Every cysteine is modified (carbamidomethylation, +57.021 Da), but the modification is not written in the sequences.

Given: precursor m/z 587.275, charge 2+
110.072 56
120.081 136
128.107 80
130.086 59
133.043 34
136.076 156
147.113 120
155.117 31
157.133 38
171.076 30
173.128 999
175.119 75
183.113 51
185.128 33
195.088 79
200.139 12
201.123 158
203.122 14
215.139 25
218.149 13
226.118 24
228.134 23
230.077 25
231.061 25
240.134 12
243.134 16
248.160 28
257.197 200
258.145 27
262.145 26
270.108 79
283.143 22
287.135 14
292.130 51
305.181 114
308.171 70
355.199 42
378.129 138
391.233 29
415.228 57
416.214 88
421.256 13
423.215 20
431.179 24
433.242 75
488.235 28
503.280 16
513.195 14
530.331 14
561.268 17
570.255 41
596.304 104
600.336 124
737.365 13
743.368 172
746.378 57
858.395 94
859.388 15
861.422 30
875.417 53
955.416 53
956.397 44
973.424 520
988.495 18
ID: TVDDFYQGTK - 99%
Modifications: none
Chemical formula: C52H76N12O19
Cleavages seen: 8 of 9
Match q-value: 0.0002
Source protein: dihydropyrimidinase (LOC102654653, A0A7M7GTS1)
Neutral mass: 1172.535 Da
Annotation: 120.081 immonium F, 130.086 y1-NH3+, 136.076 immonium Y, 147.113 y1+, 173.128 a2+, 183.113 b2-H2O+, 201.123 b2+, 231.061 int. DD, 248.160 y2+, 287.135 int. QGT, 292.130 int. YQ, 305.181 y3+, 378.129 int. DDF, 415.228 y4-H2O+, 416.214 y4-NH3+, 431.179 b4+, 433.242 y4+, 596.304 y5+, 743.368 y6+, 858.395 y7+, 955.416 y8-H2O+, 956.397 y8-NH3+, 973.424 y8+

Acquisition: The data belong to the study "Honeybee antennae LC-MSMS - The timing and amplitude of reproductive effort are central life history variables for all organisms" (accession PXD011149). This sample is of Apis mellifera origin. The digest was prepared with trypsin. Run on Q Exactive.